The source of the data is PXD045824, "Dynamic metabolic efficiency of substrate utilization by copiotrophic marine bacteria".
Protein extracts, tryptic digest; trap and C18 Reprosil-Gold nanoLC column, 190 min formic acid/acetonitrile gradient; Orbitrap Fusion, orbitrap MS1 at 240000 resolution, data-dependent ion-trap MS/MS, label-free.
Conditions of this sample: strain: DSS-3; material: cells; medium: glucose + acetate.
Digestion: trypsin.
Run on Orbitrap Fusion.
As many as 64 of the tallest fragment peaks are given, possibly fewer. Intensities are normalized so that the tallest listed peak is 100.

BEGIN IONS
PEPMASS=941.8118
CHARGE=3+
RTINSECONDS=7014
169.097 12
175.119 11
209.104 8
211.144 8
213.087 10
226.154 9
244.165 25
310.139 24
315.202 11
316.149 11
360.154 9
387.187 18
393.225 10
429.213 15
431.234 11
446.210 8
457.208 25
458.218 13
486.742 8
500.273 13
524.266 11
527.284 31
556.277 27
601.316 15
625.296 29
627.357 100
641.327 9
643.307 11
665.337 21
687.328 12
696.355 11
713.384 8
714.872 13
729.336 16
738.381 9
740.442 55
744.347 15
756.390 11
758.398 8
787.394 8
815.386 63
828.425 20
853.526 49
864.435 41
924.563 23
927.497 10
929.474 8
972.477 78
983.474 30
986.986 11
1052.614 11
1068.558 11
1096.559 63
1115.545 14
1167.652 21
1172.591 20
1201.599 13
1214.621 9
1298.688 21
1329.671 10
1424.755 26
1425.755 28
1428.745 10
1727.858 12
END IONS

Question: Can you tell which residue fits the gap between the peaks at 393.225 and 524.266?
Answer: Delta = 131.041; match: methionine (M) (residue mass 131.040).

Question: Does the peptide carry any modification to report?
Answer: No, there is none to report.

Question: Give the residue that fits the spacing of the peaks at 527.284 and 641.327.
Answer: With a residue mass of 114.043, asparagine (N) matches the gap of 114.043.

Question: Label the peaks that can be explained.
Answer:
244.17: y2
315.20: y3
527.28: y5
641.33: y6
972.48: y9
486.74: y9^2+
1172.59: y11
1727.86: y16
864.44: y16^2+
209.10: b2
393.23: b4
524.27: b5
687.33: b6
744.35: b7
815.39: b8
983.47: b10
1096.56: b11
226.15: y2-18
429.21: y8-18^2+
787.39: a8
1068.56: a11
310.14: int. PPD
360.15: int. PDF
457.21: int. PPDF
556.28: int. PPDFV
643.31: int. PPDFVS

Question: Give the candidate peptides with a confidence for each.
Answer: HAIAMYGAPALPPDFVSLPYANPDAPK
Match confidence: high

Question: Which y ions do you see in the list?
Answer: y2, y3, y5, y6, y9, y11 and y16.

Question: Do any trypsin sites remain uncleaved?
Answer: No, none.

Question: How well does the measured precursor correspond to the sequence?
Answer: The deviation from the calculated m/z of 941.8107 is +1.2 ppm.

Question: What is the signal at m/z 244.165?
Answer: The ion at m/z 244.165 is y2, corresponding to the last 2 residues (PK), charge 1+.